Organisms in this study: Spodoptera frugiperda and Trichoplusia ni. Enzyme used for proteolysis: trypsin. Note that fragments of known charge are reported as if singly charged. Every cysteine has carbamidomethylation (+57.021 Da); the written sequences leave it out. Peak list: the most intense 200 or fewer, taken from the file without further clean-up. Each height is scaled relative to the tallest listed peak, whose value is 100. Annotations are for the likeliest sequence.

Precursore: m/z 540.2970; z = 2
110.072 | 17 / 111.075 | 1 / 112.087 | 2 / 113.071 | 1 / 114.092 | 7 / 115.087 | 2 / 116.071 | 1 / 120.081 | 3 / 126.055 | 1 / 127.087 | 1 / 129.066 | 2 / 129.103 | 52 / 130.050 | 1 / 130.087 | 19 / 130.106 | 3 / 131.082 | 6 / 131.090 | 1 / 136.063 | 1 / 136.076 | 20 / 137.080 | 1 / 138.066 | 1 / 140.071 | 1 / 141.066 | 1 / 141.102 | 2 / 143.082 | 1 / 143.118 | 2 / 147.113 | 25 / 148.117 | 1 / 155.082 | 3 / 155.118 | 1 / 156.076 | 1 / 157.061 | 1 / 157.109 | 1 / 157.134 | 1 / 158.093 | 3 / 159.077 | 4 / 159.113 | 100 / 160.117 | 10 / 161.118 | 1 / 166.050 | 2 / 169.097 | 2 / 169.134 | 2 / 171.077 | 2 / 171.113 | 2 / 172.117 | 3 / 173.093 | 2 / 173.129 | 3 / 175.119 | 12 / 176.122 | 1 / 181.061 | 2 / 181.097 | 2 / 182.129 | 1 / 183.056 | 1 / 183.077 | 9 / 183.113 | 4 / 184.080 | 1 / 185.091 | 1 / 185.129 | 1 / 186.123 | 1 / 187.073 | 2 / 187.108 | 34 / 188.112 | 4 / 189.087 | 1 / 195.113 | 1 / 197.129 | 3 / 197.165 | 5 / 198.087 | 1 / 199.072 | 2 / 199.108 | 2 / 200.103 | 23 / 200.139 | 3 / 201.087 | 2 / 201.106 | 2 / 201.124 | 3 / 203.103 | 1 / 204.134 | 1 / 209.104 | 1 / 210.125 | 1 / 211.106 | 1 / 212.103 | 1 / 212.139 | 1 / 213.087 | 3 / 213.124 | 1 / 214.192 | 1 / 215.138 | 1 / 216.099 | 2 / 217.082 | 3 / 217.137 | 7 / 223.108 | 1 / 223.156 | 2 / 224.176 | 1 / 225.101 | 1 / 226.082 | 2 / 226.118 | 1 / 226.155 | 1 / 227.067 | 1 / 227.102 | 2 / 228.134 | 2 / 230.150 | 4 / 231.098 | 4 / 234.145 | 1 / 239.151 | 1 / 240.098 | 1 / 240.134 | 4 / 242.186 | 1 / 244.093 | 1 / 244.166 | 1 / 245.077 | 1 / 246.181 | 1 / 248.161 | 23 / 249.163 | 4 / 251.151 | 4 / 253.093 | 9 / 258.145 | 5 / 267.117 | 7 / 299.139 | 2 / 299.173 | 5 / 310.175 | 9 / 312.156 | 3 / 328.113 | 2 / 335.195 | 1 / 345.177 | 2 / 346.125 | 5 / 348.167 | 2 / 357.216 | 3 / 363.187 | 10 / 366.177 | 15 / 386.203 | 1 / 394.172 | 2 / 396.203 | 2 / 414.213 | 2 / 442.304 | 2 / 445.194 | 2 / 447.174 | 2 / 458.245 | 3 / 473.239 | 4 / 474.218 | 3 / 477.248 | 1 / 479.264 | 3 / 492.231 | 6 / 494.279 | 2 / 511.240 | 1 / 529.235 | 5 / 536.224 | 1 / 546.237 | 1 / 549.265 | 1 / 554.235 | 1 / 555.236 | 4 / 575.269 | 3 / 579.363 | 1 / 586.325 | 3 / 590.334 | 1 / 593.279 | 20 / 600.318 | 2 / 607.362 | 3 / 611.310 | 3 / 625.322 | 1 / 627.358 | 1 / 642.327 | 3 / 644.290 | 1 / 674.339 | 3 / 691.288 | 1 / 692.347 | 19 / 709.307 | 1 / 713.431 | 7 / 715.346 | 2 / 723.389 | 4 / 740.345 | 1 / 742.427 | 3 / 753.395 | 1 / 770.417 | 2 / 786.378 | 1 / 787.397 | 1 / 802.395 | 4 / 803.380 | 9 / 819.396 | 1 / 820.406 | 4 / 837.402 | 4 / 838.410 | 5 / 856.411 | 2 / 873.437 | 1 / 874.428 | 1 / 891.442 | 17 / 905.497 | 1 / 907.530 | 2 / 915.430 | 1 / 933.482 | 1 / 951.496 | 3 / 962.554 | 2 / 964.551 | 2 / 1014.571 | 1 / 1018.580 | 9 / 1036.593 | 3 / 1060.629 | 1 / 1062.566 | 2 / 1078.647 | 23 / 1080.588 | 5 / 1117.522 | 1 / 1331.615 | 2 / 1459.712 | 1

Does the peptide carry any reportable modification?
No modification to report.

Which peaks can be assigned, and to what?
imm. H = 110.072, imm. H isotope = 111.075, y1-H2O = 129.103, y1-NH3 = 130.087, y1-H2O isotope = 130.106, y1-NH3 isotope = 131.090, imm. Y = 136.076, imm. Y isotope = 137.080, y1 = 147.113, y1 isotope = 148.117, a2 = 214.192, b2-H2O = 224.176, b2 = 242.186, y2 = 310.175, b3 = 357.216, b7-H2O++ = 458.245, y3 = 473.239, b4-NH3 = 477.248, b4 = 494.279, a5 = 579.363, y4 = 586.325, b5-NH3 = 590.334, b5 = 607.362, y5 = 723.389, a6 = 742.427, b6-NH3 = 753.395, b6 = 770.417, y6-H2O = 820.406, y6 = 838.410, a7 = 905.497, b7 = 933.482, y7 = 951.496

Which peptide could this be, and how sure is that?
#1 KIDHLYYK | high, 99%

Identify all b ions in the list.
b2, b3, b4, b5, b6 and b7.

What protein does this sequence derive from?
Eukaryotic translation initiation factor 3 subunit C (LOC118274724, A0A2H1V5U3, Spodoptera frugiperda), residues 484 to 491 (shared; other genes: 1).

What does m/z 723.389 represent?
The signal at m/z 723.389 is annotated y5: the last 5 residues (HLYYK), charge 1+.